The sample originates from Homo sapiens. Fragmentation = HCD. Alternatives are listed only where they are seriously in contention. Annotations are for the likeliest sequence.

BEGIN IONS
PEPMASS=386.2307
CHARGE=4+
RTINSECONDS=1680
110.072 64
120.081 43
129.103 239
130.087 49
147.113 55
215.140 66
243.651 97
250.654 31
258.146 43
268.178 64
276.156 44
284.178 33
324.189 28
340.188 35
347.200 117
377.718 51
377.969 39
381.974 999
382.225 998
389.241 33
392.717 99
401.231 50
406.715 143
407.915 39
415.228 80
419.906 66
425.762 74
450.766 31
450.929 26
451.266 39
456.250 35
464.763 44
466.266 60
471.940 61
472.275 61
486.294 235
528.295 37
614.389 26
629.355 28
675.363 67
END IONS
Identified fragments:
- 110.072: imm(H)
- 120.081: imm(F)
- 129.103: y1-H2O
- 130.087: y1-NH3
- 147.113: y1
- 243.651: y4++
- 258.146: y2-H2O
- 268.178: b2-NH3
- 276.156: y2
- 284.178: y7+++
- 340.188: internal PLE
- 381.974: p-NH3++++
- 382.225: p-NH3++++ iso1
- 389.241: y3
- 406.715: b6-NH3++
- 415.228: b6++
- 419.906: y10+++
- 425.762: y7++
- 456.250: b7-NH3++
- 464.763: b7++
- 471.940: y11+++
- 472.275: y11+++ iso1
- 486.294: y4
- 528.295: b4-NH3
- 614.389: y5
- 629.355: y10++
- 675.363: b5-NH3
Peptide matches:
#1 KRPYFHVKPLEK (99%)
Mods: none
Formula: C74H116N20O16
Monoisotopic mass: 1540.8878 Da
Mass error: +3.8 ppm
Protein match: Pre-mRNA-processing factor 39 (PRPF39, Q86UA1)
Location: 339-350
Stretches of unproven order: P3-F5